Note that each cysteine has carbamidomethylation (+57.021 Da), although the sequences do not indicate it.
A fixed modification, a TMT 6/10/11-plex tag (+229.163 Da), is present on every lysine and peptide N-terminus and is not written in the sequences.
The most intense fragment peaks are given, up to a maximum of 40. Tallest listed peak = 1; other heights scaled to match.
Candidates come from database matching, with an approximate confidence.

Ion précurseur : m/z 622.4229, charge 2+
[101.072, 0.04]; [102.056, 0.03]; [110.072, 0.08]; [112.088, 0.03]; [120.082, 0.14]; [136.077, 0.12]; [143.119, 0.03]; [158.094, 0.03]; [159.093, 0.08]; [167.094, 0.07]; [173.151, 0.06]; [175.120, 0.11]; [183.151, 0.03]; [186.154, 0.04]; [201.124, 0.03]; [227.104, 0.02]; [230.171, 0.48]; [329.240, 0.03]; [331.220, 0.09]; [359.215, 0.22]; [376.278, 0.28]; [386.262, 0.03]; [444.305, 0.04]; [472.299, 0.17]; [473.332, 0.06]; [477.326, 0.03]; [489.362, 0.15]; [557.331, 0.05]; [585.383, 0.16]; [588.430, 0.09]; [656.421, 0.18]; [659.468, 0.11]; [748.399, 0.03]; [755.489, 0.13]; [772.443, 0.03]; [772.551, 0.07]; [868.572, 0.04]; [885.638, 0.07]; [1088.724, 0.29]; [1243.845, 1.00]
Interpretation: ELLAVLK
Confidence: 99%
Molecular formula: C53[13C]8H108N10[15N]2O14; Explained intensity: 69%; Measured neutral mass: 1242.831 Da; Order not shown by the fragments: none
Peak annotations: 102.056 = immonium E; 230.171 = tag ion; 331.220 = a1; 359.215 = b1; 376.278 = y1; 444.305 = a2; 472.299 = b2; 489.362 = y2; 585.383 = b3; 588.430 = y3; 656.421 = b4; 659.468 = y4; 755.489 = b5; 772.551 = y5; 868.572 = b6; 885.638 = y6; 1243.845 = p

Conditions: Taxon: Cupriavidus necator H16. Recorded for this sample: strain: H16; material: cells. Protein digestion was performed with trypsin. The instrument in this experiment was Q Exactive. Note that fragments of known charge are reported as if singly charged.